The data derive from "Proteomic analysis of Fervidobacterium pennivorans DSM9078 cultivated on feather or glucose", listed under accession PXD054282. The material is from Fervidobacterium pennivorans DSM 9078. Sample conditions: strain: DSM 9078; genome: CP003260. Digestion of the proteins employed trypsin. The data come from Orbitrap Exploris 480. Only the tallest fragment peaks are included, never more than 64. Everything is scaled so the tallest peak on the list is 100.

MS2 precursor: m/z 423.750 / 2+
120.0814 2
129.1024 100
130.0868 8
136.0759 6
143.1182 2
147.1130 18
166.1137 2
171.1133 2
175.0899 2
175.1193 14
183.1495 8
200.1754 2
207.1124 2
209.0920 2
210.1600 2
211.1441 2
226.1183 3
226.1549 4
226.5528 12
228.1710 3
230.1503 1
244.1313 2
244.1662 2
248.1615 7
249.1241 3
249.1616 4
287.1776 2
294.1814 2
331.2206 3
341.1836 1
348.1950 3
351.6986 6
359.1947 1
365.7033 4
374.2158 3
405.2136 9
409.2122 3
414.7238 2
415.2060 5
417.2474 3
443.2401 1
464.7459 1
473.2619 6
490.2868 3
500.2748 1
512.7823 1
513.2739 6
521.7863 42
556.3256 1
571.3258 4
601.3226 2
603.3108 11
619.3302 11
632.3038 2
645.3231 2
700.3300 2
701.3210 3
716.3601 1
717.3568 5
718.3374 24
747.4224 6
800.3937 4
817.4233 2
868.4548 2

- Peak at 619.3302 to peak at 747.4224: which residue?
  Delta = 128.0922; match: lysine (K) (residue mass 128.0950).

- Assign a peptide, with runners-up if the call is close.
  VKELETK (prob. 0.98)

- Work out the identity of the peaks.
  129.1024 y1-H2O, 130.0868 y1-NH3, 147.1130 y1, 200.1754 a2, 210.1600 b2-H2O, 211.1441 b2-NH3, 228.1710 b2, 230.1503 y2-H2O, 248.1615 y2, 359.1947 y3-H2O, 365.7033 y6-NH3^2, 374.2158 y6^2, 473.2619 y4-NH3, 490.2868 y4, 601.3226 y5-H2O, 619.3302 y5, 747.4224 y6

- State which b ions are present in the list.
  b2.

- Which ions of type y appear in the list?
  y1, y2, y4, y5 and y6.

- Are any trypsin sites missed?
  Cleavage was missed after K2, for a total of 1.